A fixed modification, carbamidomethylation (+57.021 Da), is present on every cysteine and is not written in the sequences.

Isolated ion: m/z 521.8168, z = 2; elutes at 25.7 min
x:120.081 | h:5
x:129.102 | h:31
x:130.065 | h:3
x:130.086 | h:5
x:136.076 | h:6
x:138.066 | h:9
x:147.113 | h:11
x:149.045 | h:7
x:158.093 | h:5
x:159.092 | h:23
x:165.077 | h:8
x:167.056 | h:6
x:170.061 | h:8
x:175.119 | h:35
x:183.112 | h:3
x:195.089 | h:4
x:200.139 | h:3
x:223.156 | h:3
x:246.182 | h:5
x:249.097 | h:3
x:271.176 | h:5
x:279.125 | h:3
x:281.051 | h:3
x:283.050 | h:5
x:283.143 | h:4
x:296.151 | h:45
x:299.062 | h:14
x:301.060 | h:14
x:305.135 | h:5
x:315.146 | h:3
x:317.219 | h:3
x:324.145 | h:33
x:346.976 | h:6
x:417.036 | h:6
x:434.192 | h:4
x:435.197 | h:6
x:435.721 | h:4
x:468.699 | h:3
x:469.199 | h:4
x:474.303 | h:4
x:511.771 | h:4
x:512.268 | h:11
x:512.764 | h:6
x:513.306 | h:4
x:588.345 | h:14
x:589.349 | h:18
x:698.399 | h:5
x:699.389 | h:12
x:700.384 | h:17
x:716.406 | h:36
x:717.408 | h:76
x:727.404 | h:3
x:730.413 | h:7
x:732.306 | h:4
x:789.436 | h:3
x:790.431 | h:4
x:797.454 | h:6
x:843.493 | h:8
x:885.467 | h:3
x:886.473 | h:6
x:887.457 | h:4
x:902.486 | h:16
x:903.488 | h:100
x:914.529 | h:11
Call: KAIDNLAAVK
Certainty: fairly high
Mods: none
Molecular formula: C46H83N13O14
Precursor error: +0.8 ppm
Intensity explained: 13%
Bond coverage: 6 of 9
Source protein: Vitellogenin domain-containing protein (pum2, A0A8C4GTF6)
Species: Dicentrarchus labrax
Measured neutral mass: 1041.619 Da
Residues the ladder does not order: D4-A7
Peak assignments:
x:120.081 | h:5 | label:unknown
x:129.102 | h:31 | label:y1-H2O
x:130.065 | h:3 | label:unknown
x:130.086 | h:5 | label:y1-NH3
x:136.076 | h:6 | label:unknown
x:138.066 | h:9 | label:unknown
x:147.113 | h:11 | label:y1
x:149.045 | h:7 | label:unknown
x:158.093 | h:5 | label:unknown
x:159.092 | h:23 | label:unknown
x:165.077 | h:8 | label:unknown
x:167.056 | h:6 | label:unknown
x:170.061 | h:8 | label:unknown
x:175.119 | h:35 | label:unknown
x:183.112 | h:3 | label:b2-NH3
x:195.089 | h:4 | label:unknown
x:200.139 | h:3 | label:b2
x:223.156 | h:3 | label:unknown
x:246.182 | h:5 | label:y2
x:249.097 | h:3 | label:unknown
x:271.176 | h:5 | label:unknown
x:279.125 | h:3 | label:unknown
x:281.051 | h:3 | label:unknown
x:283.050 | h:5 | label:unknown
x:283.143 | h:4 | label:unknown
x:296.151 | h:45 | label:unknown
x:299.062 | h:14 | label:unknown
x:301.060 | h:14 | label:unknown
x:305.135 | h:5 | label:unknown
x:315.146 | h:3 | label:unknown
x:317.219 | h:3 | label:y3
x:324.145 | h:33 | label:unknown
x:346.976 | h:6 | label:unknown
x:417.036 | h:6 | label:unknown
x:434.192 | h:4 | label:unknown
x:435.197 | h:6 | label:unknown
x:435.721 | h:4 | label:unknown
x:468.699 | h:3 | label:unknown
x:469.199 | h:4 | label:unknown
x:474.303 | h:4 | label:unknown
x:511.771 | h:4 | label:unknown
x:512.268 | h:11 | label:unknown
x:512.764 | h:6 | label:unknown
x:513.306 | h:4 | label:precursor-NH3 2+
x:588.345 | h:14 | label:unknown
x:589.349 | h:18 | label:unknown
x:698.399 | h:5 | label:unknown
x:699.389 | h:12 | label:unknown
x:700.384 | h:17 | label:unknown
x:716.406 | h:36 | label:unknown
x:717.408 | h:76 | label:unknown
x:727.404 | h:3 | label:unknown
x:730.413 | h:7 | label:y7
x:732.306 | h:4 | label:unknown
x:789.436 | h:3 | label:unknown
x:790.431 | h:4 | label:unknown
x:797.454 | h:6 | label:b8
x:843.493 | h:8 | label:y8
x:885.467 | h:3 | label:unknown
x:886.473 | h:6 | label:unknown
x:887.457 | h:4 | label:unknown
x:902.486 | h:16 | label:unknown
x:903.488 | h:100 | label:unknown
x:914.529 | h:11 | label:y9
Another precursor seems to contribute: HWQNSVLR (2+), giving y1 (175.119) | b2 (324.145) | y4 (474.303) | y5 (588.345) | y6 (716.406) | y7 (902.486)

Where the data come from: Sample: Dicentrarchus labrax. The sample: material: blood serum. The protein sample was treated with trypsin for digestion. MS instrument: Orbitrap Exploris 480.